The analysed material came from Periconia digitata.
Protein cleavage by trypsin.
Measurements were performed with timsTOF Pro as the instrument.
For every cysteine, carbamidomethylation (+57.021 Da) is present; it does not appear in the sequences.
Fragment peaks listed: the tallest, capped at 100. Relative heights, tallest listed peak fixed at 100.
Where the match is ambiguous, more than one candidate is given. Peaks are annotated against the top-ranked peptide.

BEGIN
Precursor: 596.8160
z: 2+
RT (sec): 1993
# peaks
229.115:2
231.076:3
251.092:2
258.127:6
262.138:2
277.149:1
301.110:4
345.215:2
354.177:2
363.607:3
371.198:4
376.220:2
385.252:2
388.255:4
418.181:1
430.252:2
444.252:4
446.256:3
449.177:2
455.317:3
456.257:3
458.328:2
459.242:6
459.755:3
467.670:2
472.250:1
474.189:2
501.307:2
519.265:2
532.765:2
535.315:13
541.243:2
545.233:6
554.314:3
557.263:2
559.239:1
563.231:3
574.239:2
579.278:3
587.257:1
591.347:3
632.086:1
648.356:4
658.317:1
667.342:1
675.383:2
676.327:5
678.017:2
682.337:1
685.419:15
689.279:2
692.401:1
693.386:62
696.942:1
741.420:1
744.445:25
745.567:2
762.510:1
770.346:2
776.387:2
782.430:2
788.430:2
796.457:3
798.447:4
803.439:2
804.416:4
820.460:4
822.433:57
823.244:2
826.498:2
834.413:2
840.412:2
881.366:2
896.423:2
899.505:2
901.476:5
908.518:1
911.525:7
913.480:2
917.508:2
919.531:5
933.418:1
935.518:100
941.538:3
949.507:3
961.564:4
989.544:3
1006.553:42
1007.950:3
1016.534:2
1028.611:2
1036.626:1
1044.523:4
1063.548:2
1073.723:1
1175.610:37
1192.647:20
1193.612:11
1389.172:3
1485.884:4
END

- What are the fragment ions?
  388.26 [y4+], 535.32 [y5+ +F], 693.39 [y7+ +GT], 822.43 [y8+ +E], 935.52 [y9+ +L], 1006.55 [y10+ +A], 258.13 [b2+ +WA], 557.26 [b5+ +LEG], 658.32 [b6+ +T], 675.38 [y7-H2O+], 804.42 [y8-H2O+], 917.51 [y9-H2O+], 459.76 [y9-NH3++]

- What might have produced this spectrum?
  WALEGTFGAIK [0.99]

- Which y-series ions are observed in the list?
  y4, y5, y7, y8, y9 and y10.

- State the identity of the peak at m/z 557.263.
  m/z 557.263, ion b5+, the first 5 residues (WALEG), charge 1+.

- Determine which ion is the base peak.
  The identity of the m/z 935.518 peak is y9+: the last 9 residues (LEGTFGAIK), charge 1+.

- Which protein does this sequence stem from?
  Uncharacterized protein (PDIGIT_LOCUS9536, A0A9W4UKP5), residues 596 to 606.